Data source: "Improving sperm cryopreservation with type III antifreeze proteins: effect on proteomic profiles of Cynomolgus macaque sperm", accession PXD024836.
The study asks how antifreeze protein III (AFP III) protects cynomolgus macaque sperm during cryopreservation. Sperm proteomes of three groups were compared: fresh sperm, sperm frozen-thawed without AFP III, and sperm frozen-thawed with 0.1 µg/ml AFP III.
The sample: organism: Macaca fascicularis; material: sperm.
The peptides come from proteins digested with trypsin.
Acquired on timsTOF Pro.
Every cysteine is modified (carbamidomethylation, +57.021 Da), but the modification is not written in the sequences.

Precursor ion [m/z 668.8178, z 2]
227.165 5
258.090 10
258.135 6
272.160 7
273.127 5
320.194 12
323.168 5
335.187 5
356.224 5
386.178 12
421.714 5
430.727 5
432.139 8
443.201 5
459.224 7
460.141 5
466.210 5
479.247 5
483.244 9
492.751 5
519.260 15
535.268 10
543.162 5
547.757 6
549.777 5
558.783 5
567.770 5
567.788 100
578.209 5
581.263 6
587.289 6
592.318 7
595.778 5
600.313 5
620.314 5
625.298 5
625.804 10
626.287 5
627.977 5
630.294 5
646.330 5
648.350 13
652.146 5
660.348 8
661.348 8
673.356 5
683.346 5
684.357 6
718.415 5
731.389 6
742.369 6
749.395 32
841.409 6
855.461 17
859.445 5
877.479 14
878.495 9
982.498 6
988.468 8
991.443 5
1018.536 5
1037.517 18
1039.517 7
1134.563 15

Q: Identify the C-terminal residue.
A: It is lysine (K).

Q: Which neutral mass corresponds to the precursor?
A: Result 1335.621 Da; calc: (m/z − 1.00728) × 2.

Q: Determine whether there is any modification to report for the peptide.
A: None to report.

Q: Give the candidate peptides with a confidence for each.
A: SDPCKTLTSAEK
Certainty: very high
Lower-ranked matches: none

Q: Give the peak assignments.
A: 535.268 = y5, 648.350 = y6, 749.395 = y7, 877.479 = y8, 1037.517 = y9, 519.260 = y9++, 1134.563 = y10, 567.788 = y10++, 625.298 = y11++, 460.141 = b4, 731.389 = y7-H2O, 430.727 = y8-NH3++, 558.783 = y10-H2O++, 443.201 = b8-H2O++, 600.313 = int. PCKTL

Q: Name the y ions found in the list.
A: y5, y6, y7, y8, y9, y10 and y11.

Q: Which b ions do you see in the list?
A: b4.

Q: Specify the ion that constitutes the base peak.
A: The peak at m/z 567.788 comes from y10++, that is, the last 10 residues (PCKTLTSAEK), charge 2+.